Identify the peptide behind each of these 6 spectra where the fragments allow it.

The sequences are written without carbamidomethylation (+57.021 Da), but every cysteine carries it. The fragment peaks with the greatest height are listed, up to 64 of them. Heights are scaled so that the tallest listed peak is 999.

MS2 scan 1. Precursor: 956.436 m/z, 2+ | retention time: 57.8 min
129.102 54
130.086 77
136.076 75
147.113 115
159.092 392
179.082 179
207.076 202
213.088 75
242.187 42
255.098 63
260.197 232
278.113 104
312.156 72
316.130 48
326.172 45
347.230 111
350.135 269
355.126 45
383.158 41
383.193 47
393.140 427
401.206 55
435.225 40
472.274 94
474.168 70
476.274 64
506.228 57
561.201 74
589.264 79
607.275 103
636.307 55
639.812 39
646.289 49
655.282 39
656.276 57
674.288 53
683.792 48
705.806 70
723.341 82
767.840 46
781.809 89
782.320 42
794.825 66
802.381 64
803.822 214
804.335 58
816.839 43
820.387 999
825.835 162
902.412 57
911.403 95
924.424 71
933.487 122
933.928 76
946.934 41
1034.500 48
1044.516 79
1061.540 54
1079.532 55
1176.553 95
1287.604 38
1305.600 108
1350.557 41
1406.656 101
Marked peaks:
  147.113 y1
  260.197 y2
  347.230 y3
  476.274 y4
  636.307 y5
  723.341 y6
  820.387 y7
  933.487 y8
  1061.540 y9
  1176.553 y10
  1305.600 y11
  1406.656 y12
  207.076 b1
  278.113 b2
  393.140 b3
  506.228 b4
  607.275 b5
  129.102 y1-18
  130.086 y1-17
  242.187 y2-18
  802.381 y7-18
  1044.516 y9-17
  1287.604 y11-18
  589.264 b5-18
  179.082 a1
  401.206 int ADLT
  474.168 int PSCE
  561.201 int PSCES
  136.076 imm(Y)
Leading candidate: (carb)-YADLTEDQLPSCESLK
Confidence in the match: 0.99
Bond coverage: 15 of 15
Source protein: Phosphoglycerate mutase 1 (PGAM1, P18669)

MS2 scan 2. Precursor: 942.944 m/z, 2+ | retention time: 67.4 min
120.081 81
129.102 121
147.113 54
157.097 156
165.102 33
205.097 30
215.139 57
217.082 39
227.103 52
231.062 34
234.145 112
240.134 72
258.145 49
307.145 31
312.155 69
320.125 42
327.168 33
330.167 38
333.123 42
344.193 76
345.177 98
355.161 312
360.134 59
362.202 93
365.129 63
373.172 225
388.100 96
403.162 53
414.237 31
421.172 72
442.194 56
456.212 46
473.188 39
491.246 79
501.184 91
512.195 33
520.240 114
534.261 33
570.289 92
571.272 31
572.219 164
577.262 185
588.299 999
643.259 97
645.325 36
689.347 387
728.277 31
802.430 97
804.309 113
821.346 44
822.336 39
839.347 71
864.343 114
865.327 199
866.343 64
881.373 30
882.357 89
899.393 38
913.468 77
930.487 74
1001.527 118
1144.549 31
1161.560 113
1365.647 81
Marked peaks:
  147.113 y1
  234.145 y2
  362.202 y3
  491.246 y4
  588.299 y5
  689.347 y6
  802.430 y7
  930.487 y8
  1001.527 y9
  1161.560 y10
  1365.647 y12
  157.097 b1
  258.145 b2
  373.172 b3
  520.240 b4
  577.262 b5
  344.193 y3-18
  570.289 y5-18
  571.272 y5-17
  913.468 y8-17
  240.134 b2-18
  355.161 b3-18
  866.343 b7-18
  129.102 a1
  345.177 a3
  205.097 int FG
  215.139 int IT
  217.082 int TD
  227.103 int PE
  320.125 int DFG
  360.134 int CAQ
  365.129 int GFC
  414.237 int AQIT
  421.172 int TDFG
  442.194 int PEQS
  456.212 int TPEQ
  512.195 int FGFC
  120.081 imm(F)
Leading candidate: (carb)-LTDFGFCAQITPEQSK
Confidence in the match: 0.99
Bond coverage: 15 of 15

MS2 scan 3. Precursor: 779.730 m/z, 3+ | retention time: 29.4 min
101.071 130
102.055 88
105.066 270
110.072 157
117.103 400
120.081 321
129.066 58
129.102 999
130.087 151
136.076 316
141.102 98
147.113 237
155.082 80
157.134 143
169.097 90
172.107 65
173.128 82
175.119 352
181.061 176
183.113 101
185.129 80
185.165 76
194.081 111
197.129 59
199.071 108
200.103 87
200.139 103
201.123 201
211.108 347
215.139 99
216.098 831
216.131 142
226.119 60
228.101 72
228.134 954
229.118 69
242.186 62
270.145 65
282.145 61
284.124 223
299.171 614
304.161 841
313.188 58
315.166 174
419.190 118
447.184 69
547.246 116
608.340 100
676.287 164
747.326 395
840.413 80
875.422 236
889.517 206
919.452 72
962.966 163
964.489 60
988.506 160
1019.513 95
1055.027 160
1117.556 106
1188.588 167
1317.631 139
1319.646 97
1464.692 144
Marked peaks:
  175.119 y1
  304.161 y2
  419.190 y3
  547.246 y4
  676.287 y5
  747.326 y6
  875.422 y7
  988.506 y8
  1117.556 y9
  1188.588 y10
  1317.631 y11
  1464.692 y12
  840.413 y14^2+
  919.452 y16^2+
  962.966 y17^2+
  1019.513 y18^2+
  1055.027 y19^2+
  228.134 b2
  299.171 b3
  211.108 b2-17
  282.145 b3-17
  200.139 a2
  157.134 int AL-28
  172.107 int QA-28
  173.128 int LS-28
  183.113 int LS-18
  185.129 int AL
  200.103 int QA
  201.123 int LS
  242.186 int LK
  313.188 int QAL
  101.071 imm(Q)
  102.055 imm(E)
  120.081 imm(F)
Leading candidate: VQALSSASKFEAELKAEQDER isolated at M+1
Confidence in the match: 0.90
Bond coverage: 17 of 20
Source protein: EF-hand domain-containing protein D1 (EFHD1, Q9BUP0)

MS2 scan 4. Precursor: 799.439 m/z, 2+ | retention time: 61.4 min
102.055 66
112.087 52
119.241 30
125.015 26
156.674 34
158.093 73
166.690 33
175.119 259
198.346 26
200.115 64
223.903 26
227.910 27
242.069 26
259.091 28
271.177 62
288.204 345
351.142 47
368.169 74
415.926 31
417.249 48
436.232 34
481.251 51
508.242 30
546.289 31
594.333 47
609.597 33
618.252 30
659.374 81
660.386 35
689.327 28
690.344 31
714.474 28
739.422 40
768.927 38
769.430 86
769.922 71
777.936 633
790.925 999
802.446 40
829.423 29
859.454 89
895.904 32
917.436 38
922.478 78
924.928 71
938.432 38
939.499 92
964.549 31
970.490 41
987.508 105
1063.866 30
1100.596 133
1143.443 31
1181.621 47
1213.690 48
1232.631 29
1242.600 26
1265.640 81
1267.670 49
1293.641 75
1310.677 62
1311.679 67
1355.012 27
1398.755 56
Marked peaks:
  175.119 y1
  288.204 y2
  417.249 y3
  546.289 y4
  659.374 y5
  859.454 y7
  987.508 y8
  1100.596 y9
  1213.690 y10
  1398.755 y12
  200.115 b1
  739.422 b6
  939.499 b8
  1181.621 b10
  1310.677 b11
  158.093 y1-17
  271.177 y2-17
  970.490 y8-17
  368.169 b3-17
  481.251 b4-17
  594.333 b5-17
  922.478 b8-17
  1293.641 b11-17
  790.925 p-17^2+
  259.091 int EE
  102.055 imm(E)
  112.087 imm(R-17)
  1311.679 b11 13C
Leading candidate: (carb)-RANLLQAEIEELR
Confidence in the match: 0.99
Bond coverage: 10 of 12

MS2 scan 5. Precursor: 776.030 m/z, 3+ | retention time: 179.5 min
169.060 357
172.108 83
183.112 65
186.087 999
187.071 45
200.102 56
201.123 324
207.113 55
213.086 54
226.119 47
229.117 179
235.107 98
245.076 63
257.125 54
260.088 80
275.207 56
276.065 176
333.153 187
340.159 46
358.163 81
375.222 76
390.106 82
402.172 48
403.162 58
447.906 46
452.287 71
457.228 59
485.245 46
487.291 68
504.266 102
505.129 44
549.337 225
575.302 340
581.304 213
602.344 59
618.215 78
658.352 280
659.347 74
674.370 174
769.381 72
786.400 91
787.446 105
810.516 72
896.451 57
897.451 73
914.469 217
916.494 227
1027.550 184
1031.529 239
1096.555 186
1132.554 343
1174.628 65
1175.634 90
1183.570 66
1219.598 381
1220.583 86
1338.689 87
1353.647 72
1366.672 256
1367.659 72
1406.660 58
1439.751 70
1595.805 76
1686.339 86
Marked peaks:
  275.207 y2
  487.291 y4
  658.352 y7
  786.400 y8
  914.469 y9
  1027.550 y10
  1174.628 y11
  229.117 b2
  618.215 b5
  769.381 y8-17
  896.451 y9-18
  897.451 y9-17
  201.123 a2
  390.106 int CDN
  1175.634 y11 13C
Leading candidate: IDCDNLEQYFIQQGGGPDKK isolated at M+1
Confidence in the match: 0.80
Alternative assignments: IDCDNLEQ(deam)YFIQQGGGPDKK (confidence 0.10)
A deamidated peptide is hard to tell from a heavier isotope of the unmodified one.
Source protein: ATP-dependent RNA helicase DDX1 (DDX1, Q92499)

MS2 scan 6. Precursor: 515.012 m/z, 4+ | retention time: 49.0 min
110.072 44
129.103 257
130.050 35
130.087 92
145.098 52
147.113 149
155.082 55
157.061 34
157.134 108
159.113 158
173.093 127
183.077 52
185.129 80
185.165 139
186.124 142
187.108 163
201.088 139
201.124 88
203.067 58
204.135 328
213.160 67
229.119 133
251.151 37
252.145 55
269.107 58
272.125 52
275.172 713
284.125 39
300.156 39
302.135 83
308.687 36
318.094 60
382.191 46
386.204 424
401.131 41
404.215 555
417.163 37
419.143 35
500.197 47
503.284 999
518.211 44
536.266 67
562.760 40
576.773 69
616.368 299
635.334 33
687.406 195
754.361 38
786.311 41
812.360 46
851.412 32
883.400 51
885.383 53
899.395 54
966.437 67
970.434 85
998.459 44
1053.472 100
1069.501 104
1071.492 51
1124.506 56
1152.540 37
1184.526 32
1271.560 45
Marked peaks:
  147.113 y1
  204.135 y2
  275.172 y3
  404.215 y4
  503.284 y5
  252.145 y5^2+
  616.368 y6
  308.687 y6^2+
  687.406 y7
  187.108 b2
  302.135 b3
  417.163 b4
  518.211 b5
  885.383 b8
  998.459 b9
  1069.501 b10
  129.103 y1-18
  130.087 y1-17
  186.124 y2-18
  386.204 y4-18
  284.125 b3-18
  500.197 b5-18
  1152.540 b11-18
  576.773 b11-18^2+
  159.113 a2
  145.098 int AT-28
  155.082 int AT-18
  157.134 int LA-28
  173.093 int AT
  183.077 int AE-18
  185.129 int LA
  185.165 int LV-28
  201.088 int AE
  201.124 int TV
  203.067 int SD
  213.160 int LV
  229.119 int VE
  251.151 int HL
  269.107 int MH
  272.125 int AEA
  300.156 int VEA
  318.094 int SDD
  382.191 int MHL
  419.143 int SDDT
  110.072 imm(H)
Leading candidate: VSDDTVMHLATAEALVEAGK
Confidence in the match: 0.99
Bond coverage: 14 of 19
Source protein: ADP-ribosylhydrolase ARH1 (ADPRH, P54922)

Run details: Species: Homo sapiens. The enzyme used for digestion was trypsin. Which fragmentation method? HCD.